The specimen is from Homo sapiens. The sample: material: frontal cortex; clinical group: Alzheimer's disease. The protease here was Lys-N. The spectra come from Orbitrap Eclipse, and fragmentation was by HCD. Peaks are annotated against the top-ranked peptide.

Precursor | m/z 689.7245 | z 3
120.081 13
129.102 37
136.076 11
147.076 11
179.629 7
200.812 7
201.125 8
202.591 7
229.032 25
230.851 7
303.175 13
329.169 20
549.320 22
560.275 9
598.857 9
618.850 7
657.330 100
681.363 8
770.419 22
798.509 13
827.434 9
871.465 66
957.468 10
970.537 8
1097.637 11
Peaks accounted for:
303.175 y2 +QR
560.275 y5 +AGE
657.330 y6 +P
329.169 y6^2
770.419 y7 +L
871.465 y8 +T
970.537 y9 +V
798.509 b7
1097.637 b10 +ANN
549.320 b10^2
598.857 b11^2 +V
201.125 internal VT
Best match: KLKSELVANNVTLPAGEQR, highly likely
Molecular formula: C89H155N27O29 | Precursor mass error: +1.6 ppm | Matched intensity: 66% | Protein match: Lamina-associated polypeptide 2, isoform alpha (TMPO, P42166) | Protein positions: 15-33 | Organism: Homo sapiens | Observed mass: 2066.152 Da